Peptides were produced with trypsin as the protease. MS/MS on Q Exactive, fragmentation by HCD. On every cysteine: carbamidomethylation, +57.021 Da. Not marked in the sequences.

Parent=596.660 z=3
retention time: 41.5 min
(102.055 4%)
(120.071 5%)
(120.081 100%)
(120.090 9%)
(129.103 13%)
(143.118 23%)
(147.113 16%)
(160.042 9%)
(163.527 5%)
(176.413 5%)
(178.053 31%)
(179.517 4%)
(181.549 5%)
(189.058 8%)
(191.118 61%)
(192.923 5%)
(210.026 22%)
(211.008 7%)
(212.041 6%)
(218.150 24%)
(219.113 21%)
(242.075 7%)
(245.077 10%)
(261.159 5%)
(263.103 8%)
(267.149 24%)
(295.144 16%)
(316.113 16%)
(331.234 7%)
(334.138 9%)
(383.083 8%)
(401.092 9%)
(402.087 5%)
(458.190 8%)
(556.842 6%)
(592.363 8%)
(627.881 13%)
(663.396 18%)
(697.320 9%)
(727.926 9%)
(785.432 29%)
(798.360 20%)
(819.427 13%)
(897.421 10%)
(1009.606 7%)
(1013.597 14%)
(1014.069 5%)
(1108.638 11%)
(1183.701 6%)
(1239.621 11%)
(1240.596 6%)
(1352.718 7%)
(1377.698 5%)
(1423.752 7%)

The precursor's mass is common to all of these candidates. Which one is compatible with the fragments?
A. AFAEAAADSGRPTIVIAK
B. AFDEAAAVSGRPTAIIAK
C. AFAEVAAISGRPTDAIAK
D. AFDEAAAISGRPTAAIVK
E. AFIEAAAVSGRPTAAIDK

Option B, AFDEAAAVSGRPTAIIAK. Matched ions (b and y): 5 for A, 13 for B, 5 for C, 10 for D and 3 for E.

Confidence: 99%
Fragment ions: 102.055 [imm(E)], 120.081 [imm(F)], 129.103 [y1-H2O], 147.113 [y1], 191.118 [a2], 218.150 [y2], 219.113 [b2], 245.077 [int. DE], 263.103 [int. FD], 316.113 [int. DEA], 331.234 [y3], 334.138 [b3], 556.842 [y11 2+], 592.363 [y12 2+], 627.881 [y13 2+], 663.396 [y14 2+], 727.926 [y15 2+], 785.432 [y16 2+], 1013.597 [y10], 1183.701 [y12]